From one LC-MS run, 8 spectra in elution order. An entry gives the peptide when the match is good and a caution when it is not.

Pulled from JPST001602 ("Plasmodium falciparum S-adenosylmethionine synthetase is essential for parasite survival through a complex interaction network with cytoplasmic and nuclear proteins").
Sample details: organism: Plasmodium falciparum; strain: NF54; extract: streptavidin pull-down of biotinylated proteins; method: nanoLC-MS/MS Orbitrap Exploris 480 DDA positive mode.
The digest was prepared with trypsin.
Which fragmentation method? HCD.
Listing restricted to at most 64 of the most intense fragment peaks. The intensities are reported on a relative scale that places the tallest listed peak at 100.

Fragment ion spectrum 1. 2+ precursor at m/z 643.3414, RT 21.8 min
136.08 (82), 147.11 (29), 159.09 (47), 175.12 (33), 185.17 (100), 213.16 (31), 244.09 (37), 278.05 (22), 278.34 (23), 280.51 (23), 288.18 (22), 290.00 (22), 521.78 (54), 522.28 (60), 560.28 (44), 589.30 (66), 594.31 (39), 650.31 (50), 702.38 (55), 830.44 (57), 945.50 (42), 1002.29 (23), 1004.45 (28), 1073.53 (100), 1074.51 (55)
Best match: LVNEQIVGEER
How sure: very high
Modified residues: none
Neutral mass: 1284.668 Da
Fragment ions:
ion	m/z
a2	185.17
y9	1073.53
y5	589.30
y7	830.44
y6	702.38
y1	175.12
b2	213.16

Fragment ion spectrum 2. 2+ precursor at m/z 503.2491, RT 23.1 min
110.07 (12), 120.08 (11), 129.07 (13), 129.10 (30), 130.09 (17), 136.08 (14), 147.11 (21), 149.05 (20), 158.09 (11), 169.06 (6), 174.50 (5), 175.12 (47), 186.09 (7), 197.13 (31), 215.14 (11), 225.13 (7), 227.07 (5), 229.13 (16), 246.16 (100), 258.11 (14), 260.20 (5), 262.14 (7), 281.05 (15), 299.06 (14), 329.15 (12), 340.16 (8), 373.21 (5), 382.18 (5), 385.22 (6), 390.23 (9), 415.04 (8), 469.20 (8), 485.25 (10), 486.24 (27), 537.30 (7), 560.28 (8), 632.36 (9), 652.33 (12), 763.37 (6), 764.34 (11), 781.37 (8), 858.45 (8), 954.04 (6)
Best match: (pyro)-QLEDFKDK
How sure: very high
Modified residues: cyclisation to pyroglutamate on the N-terminus
Neutral mass: 1004.484 Da
Fragment ions:
ion	m/z
a2	197.13
y1-H2O	129.10
y1	147.11
y1-NH3	130.09
y5	652.33
imm(F)	120.08
y6-NH3	764.34
y3	390.23
b4	469.20
y6	781.37
y2	262.14
b2	225.13
y4	537.30
y6-H2O	763.37
y6-H2O²⁺	382.18
y3-NH3	373.21

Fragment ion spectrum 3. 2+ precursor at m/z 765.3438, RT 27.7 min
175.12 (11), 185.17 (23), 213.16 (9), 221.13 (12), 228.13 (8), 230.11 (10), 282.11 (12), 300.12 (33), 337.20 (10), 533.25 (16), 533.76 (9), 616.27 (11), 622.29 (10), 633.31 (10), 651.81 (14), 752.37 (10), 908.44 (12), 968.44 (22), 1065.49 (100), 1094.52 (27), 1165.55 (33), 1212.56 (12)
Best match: ESTFPSEDDVTFR
How sure: high
Modified residues: none
Neutral mass: 1528.673 Da
Fragment ions:
ion	m/z
y9	1065.49
b3-H2O	300.12
y8	968.44
y9²⁺	533.25
y10	1212.56
y1	175.12
y6	752.37

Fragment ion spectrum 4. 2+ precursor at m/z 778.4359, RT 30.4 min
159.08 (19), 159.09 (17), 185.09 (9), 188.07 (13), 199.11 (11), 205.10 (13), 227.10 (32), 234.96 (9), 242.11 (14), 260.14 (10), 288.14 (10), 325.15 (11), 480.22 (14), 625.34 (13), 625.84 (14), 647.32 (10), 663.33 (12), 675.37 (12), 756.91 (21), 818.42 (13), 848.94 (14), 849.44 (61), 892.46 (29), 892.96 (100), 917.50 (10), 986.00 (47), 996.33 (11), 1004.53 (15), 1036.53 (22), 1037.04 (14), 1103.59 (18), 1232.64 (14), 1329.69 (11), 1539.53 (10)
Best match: IIPEVSVTENVVEK
How sure: high
Modified residues: none
Neutral mass: 1554.857 Da
Fragment ions:
ion	m/z
y10	1103.59
y9	1004.53
y11	1232.64
y7	818.42
y12	1329.69
y8	917.50

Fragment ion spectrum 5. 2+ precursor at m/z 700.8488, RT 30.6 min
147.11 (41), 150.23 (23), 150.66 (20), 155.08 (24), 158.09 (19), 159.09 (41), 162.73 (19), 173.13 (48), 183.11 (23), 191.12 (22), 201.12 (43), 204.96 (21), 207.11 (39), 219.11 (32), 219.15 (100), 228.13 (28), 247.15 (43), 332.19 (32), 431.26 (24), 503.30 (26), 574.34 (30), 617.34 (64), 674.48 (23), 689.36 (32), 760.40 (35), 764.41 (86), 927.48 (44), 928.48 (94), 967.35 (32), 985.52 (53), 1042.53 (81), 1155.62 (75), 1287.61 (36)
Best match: LSSGEYFWVGQK
How sure: very high
Modified residues: none
Neutral mass: 1399.683 Da
Fragment ions:
ion	m/z
y6	764.41
y5	617.34
a2	173.13
y7	927.48
b2	201.12
y1	147.11
imm(W)	159.09
y11	1287.61
y3	332.19
y4	431.26
b2-H2O	183.11
Likely co-fragmented peptide: FVLGGPAADAGLTGR, 2+, precursor 701.38. Ions: b2 247.15, y5 503.30, y6 574.34, y7 689.36, y8 760.40, y10 928.48, y12 1042.53, y13 1155.62

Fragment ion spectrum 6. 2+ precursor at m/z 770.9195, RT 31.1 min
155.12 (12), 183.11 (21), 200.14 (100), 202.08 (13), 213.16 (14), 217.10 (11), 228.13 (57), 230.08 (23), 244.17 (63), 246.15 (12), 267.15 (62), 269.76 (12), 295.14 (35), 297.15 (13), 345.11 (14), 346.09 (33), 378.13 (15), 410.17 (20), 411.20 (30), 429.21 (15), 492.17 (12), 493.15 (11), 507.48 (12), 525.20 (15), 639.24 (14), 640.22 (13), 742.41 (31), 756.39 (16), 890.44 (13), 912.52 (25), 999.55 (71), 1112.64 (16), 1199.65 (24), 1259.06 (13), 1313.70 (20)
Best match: NINSISGIGNVDIPK
How sure: very high
Modified residues: none
Neutral mass: 1539.824 Da
Fragment ions:
ion	m/z
a2	200.14
y10	999.55
y2	244.17
b2	228.13
y7	742.41
b4-H2O	411.20
y9	912.52
y12	1199.65
y13	1313.70
y11	1112.64
b4	429.21
int(NS)	202.08

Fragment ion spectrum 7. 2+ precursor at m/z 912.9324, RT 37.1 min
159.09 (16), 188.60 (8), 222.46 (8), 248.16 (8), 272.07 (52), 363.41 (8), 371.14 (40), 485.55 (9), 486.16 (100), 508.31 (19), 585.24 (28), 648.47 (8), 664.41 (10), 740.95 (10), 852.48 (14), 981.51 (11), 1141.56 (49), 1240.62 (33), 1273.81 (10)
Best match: TPPEC(cam)VC(cam)SLPFHPQR
How sure: low
Neutral mass: 1823.850 Da
Fragment ions:
ion	m/z
y9	1141.56
y10	1240.62
b5	585.24
y8	981.51

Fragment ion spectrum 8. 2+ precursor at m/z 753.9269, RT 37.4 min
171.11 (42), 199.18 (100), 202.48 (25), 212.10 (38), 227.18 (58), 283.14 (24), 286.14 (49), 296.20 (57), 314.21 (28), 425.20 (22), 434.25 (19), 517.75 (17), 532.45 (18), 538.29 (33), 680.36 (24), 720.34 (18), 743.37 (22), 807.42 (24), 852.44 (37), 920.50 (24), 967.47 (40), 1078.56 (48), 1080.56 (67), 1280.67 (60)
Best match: IISIIDGSGILYDK
How sure: very high
Modified residues: none
Neutral mass: 1505.839 Da
Fragment ions:
ion	m/z
a2	199.18
y10	1080.56
y12	1280.67
b2	227.18
b3-H2O	296.20
int(IDG)	286.14
int(GI)	171.11
y9	967.47
y8	852.44
y4	538.29
b3	314.21
y3	425.20